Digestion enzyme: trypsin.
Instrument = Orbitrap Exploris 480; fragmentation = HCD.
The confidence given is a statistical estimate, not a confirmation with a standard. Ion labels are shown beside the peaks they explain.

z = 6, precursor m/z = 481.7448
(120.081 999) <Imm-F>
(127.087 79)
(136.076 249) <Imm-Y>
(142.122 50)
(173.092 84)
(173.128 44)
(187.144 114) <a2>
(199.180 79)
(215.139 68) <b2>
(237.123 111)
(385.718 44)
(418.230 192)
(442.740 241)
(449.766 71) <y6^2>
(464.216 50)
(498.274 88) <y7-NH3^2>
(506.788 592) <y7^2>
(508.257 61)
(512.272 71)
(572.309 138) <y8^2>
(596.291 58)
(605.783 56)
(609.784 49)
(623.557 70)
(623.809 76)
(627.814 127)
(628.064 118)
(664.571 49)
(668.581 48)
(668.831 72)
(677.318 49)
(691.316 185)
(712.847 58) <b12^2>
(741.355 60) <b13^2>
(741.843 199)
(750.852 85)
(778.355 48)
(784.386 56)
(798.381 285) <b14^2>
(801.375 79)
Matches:
- ITYGSRNTYRPDGNFMNYYRIRK [90%]
Modifications: none
Chemical formula: C128H193N39O36S
Mass error: +2.1 ppm
Intensity explained: 52%
Cleavages seen: 7 of 22
Residues the ladder does not order: I1-T2, Y3-D12, Y18-K23